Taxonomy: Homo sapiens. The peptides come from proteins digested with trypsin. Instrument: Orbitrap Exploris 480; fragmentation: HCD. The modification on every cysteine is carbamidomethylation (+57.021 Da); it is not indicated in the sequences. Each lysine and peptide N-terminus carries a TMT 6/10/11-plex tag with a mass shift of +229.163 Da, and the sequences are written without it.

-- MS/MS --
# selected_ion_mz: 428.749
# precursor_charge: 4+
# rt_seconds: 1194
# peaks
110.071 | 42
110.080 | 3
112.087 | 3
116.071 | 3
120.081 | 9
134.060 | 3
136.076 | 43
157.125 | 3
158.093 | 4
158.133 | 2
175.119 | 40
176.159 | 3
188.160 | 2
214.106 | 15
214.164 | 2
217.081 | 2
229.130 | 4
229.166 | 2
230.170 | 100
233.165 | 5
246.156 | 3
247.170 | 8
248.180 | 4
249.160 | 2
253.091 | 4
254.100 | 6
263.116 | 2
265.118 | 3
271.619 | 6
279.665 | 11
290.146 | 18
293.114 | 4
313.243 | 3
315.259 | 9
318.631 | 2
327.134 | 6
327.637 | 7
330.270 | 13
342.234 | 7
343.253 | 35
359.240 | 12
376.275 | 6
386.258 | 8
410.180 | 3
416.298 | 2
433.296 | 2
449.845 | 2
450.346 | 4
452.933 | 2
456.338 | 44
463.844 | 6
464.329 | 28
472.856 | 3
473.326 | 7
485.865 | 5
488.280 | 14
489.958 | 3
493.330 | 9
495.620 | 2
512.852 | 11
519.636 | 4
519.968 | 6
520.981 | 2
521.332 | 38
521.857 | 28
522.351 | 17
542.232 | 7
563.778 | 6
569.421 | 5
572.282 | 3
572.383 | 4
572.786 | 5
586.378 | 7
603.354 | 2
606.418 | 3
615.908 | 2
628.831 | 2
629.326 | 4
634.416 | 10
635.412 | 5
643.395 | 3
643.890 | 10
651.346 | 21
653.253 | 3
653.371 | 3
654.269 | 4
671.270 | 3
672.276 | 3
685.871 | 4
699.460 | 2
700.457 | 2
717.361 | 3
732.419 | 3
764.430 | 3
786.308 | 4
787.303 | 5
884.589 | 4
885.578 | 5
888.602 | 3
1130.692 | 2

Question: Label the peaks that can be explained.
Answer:
230.17: whole tag
456.34: b2
110.07: imm. H
175.12: y1
343.25: b1
290.15: y2
214.11: y3 2+
315.26: a1
542.23: y4
586.38: int. LKD
463.84: b4 2+
327.13: y5-H2O 2+
271.62: y4 2+
569.42: b3
786.31: y6
158.09: y1-NH3
572.28: y7 2+
112.09: imm. R-NH3
717.36: int. KDED
410.18: y3-NH3
643.40: b7 2+
671.27: y5
699.46: int. LLKD

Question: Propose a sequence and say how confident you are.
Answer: ILLKDEDHDR, confident